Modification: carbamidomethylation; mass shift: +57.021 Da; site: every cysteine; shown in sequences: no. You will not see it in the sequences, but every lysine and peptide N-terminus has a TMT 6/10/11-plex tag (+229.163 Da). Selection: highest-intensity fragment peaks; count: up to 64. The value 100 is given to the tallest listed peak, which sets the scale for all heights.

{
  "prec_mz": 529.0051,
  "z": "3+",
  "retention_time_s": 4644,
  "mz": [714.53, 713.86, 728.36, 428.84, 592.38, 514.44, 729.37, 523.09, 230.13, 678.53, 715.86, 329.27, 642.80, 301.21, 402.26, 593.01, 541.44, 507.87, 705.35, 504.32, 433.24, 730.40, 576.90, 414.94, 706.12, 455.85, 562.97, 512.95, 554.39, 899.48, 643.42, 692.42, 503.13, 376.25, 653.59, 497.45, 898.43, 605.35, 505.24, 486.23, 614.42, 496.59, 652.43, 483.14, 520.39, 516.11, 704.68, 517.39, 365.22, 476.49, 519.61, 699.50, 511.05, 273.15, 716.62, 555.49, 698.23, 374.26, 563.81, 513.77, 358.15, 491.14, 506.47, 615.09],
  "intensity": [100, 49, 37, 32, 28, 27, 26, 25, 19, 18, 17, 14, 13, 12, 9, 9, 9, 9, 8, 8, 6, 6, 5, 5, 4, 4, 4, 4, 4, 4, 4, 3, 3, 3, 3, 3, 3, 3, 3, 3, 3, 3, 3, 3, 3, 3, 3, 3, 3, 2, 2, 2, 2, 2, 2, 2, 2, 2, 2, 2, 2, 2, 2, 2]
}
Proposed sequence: ATPKPQAGK, probability 99%
Modified residues: only the fixed ones
Chemical formula: C63[13C]12H128N15[15N]3O18
Monoisotopic mass: 1583.9968 Da
Mass error: -2.1 ppm
Bond coverage: 6 of 8
Protein match: Nucleolar and coiled-body phosphoprotein 1 (Nolc1, P41777)
Order taken from the database: P3-K4, P5-Q6
Labelled peaks: [(428.84, "b(4) 2+"), (592.38, "y(7) 2+"), (523.09, "parent-H2O 3+"), (642.80, "y(8) 2+"), (301.21, "b(1)"), (402.26, "b(2)"), (541.44, "b(6) 2+"), (504.32, "y(3)"), (433.24, "y(2)"), (576.90, "b(7) 2+"), (376.25, "y(1)"), (605.35, "b(8) 2+"), (505.24, "y(3) iso1"), (365.22, "y(5) 2+"), (374.26, "a(2)")]

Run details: Organism of origin: Rattus norvegicus. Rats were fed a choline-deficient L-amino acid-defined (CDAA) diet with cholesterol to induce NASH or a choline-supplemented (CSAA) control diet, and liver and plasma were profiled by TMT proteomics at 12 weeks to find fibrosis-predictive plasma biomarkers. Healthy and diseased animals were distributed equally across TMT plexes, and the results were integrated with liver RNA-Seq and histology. Experimental condition: strain: Han Wistar (RjHan:WI); time: 12 weeks on diet; diet: CDAA and CSAA animals mixed in one TMT plex. Protease: trypsin. MS/MS on Orbitrap Fusion Lumos, fragmentation by CID. Fragments were measured at unit resolution, so match them within 0.5 m/z.